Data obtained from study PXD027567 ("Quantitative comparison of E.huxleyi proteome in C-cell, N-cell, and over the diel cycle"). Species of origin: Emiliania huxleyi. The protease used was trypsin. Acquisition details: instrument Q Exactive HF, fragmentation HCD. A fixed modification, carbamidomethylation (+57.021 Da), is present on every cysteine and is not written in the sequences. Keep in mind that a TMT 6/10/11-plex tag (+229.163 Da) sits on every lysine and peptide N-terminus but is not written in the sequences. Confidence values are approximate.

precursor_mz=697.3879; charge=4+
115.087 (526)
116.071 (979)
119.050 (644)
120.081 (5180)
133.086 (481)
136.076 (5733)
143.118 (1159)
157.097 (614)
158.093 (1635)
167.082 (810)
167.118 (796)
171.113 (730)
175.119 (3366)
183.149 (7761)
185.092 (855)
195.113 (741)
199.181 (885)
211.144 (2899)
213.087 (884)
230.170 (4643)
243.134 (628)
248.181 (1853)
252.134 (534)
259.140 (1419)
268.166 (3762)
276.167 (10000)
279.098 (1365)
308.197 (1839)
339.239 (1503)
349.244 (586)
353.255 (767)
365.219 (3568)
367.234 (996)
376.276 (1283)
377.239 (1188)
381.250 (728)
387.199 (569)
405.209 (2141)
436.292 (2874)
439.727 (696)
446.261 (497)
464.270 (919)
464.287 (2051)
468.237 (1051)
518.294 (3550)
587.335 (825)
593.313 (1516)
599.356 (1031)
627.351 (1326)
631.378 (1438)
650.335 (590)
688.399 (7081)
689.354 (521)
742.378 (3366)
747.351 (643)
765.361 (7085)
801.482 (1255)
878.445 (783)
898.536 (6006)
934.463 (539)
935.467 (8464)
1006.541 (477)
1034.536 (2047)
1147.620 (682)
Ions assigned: 175.119: y1+ +R, 276.167: y2+ +T, 405.209: y3+ +E, 518.294: y4+ +I, 631.378: y5+ +L, 688.399: y6+ +G, 801.482: y7+ +L, 898.536: y8+ +P, 377.239: b1+ +F, 464.270: b2+ +S, 593.313: b3+ +E, 650.335: b4+ +G, 765.361: b5+ +D, 878.445: b6+ +I, 935.467: b7+ +G, 1034.536: b8+ +V, 1147.620: b9+ +L, 158.093: y1-NH3+, 259.140: y2-NH3+, 387.199: y3-H2O+, 446.261: b2-H2O+, 747.351: b5-H2O+, 349.244: a1+, 1006.541: a8+, 143.118: int. IG-CO, 157.097: int. GV, 167.118: int. PP-CO, 171.113: int. IG, 183.149: int. LP-CO, 185.092: int. DP-CO, 195.113: int. PP, 211.144: int. LP, 213.087: int. DP, 243.134: int. IE, 268.166: int. PLG, 279.098: int. YD, 308.197: int. LPP, 365.219: int. PPLG, 367.234: int. GVLP, 381.250: int. PLGL, 464.287: int. PPLGV, 627.351: int. PPLGVY, 120.081: imm. F, 136.076: imm. Y, 230.170: intact tag
Top candidate: FSEGDIGVLPPLGVYDPLGLIETR
Probability: 0.65
Also possible: FSEGDLGVLPPLGVYDPLGLIETR (0.30)
The sequence fits with Ile and with Leu.